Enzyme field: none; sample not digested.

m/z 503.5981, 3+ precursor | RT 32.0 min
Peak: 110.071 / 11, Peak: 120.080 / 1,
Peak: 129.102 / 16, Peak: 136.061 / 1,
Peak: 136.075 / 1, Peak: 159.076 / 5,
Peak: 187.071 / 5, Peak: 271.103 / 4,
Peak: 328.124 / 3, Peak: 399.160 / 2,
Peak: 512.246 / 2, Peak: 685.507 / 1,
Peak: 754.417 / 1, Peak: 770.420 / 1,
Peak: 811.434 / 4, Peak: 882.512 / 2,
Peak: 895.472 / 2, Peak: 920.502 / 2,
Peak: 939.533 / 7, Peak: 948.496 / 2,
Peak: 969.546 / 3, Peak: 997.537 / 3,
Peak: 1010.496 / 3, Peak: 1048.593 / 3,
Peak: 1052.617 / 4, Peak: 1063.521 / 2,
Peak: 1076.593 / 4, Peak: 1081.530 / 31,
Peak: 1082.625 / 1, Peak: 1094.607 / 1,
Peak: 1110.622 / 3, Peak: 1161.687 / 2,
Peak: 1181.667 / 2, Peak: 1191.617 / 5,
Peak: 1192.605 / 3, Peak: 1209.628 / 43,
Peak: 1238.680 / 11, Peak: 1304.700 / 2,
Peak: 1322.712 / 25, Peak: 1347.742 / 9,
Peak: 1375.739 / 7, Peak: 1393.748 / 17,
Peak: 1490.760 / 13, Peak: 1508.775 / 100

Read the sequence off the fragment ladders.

Precursor m/z 503.5981 at 3+ works out to 1507.772 Da neutral mass.

y ions, from the C-terminus, starting at water plus a proton (19.018):
y2 271.103: +252.085 = possibly D + H
y3 328.124: +57.021 = G
y4 399.160: +71.036 = A
y5 512.246: +113.086 = L/I
y(n) 895.472: +383.226 = residues left unassigned
y(n) 1010.496: +115.024 = D
y(n) 1081.530: +71.034 = A
y(n) 1209.628: +128.098 = K
y(n) 1322.712: +113.084 = L/I
y(n) 1393.748: +71.036 = A
Subtracting the last y ion from MH+: 115.03 = D

b ladder from the N-terminus, baseline proton = 1.007:
b(n) 187.071: +186.064 = possibly W, or A + D, or E + G
b(n) 770.420: +583.349 = residues left unassigned
b(n) 997.537: +227.117 = possibly L/I + N, or Q + V
b(n) 1110.622: +113.085 = L/I
b(n) 1181.667: +71.045 = A
b(n) 1238.680: +57.013 = G
b(n) 1375.739: +137.059 = H
Whole peptide (MH+, less water) minus the last b ion: 115.03 = D

Between the cleavages of b 770.420 and y 895.472, by the precursor mass: 156.10 = R

Putting the steps together: DALKADR(227.117 Da)LAGHD. This is not a full sequence. L stands for leucine or isoleucine, which have the same mass.

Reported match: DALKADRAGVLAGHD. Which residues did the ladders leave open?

227.117 Da is AGV, whose residues add up to 227.127.
The whole peptide comes to 1507.774 Da, against 1507.772 measured.

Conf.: 0.99
Peaks accounted for:
1508.775: prec
1209.628: y(12)
1081.530: y(11)
1322.712: y(13)
1393.748: y(14)
1238.680: b(13)
110.071: H immonium
1347.742: a(14)
1375.739: b(14)
1191.617: y(12)-H2O
187.071: b(2)
159.076: a(2)
271.103: y(2)
997.537: b(10)
1110.622: b(11)
1192.605: y(12)-NH3
1010.496: y(10)
328.124: y(3)
969.546: a(10)
1063.521: y(11)-H2O
895.472: y(9)
1181.667: b(12)
512.246: y(5)
1304.700: y(13)-H2O
399.160: y(4)
1082.625: a(11)
770.420: b(7)